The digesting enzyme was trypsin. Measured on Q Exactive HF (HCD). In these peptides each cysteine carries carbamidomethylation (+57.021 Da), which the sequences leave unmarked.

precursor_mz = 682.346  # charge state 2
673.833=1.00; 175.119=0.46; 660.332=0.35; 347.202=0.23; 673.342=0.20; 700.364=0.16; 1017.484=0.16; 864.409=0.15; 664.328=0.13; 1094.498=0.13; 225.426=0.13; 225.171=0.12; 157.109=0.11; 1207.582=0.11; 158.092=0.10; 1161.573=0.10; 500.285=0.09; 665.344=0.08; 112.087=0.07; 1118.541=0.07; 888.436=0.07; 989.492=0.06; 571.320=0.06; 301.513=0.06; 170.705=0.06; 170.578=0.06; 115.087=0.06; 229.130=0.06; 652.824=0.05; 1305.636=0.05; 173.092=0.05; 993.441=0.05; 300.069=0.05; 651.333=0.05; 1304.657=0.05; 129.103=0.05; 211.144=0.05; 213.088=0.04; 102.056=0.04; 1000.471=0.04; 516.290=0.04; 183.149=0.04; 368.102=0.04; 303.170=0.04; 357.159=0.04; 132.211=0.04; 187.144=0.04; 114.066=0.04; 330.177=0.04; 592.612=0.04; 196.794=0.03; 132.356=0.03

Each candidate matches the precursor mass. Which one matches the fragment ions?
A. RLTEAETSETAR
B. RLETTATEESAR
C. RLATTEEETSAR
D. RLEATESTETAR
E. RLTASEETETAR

A. b and y ions that find a matching peak: 13 for A, 6 for B, 4 for C, 10 for D and 8 for E.

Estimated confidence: 0.99
What each peak is: 102.056 [imm. E], 112.087 [imm. R-NH3], 157.109 [y1-H2O], 158.092 [y1-NH3], 173.092 [TA internal], 175.119 [y1], 229.130 [y2-NH3], 330.177 [y3-NH3], 347.202 [y3], 500.285 [b4], 571.320 [b5], 664.328 [y6], 673.342 [p-H2O(2+)], 673.833 [p-NH3(2+)], 700.364 [b6], 864.409 [y8], 888.436 [b8], 989.492 [a9], 993.441 [y9], 1000.471 [b9-NH3], 1017.484 [b9], 1094.498 [y10], 1118.541 [b10], 1207.582 [y11]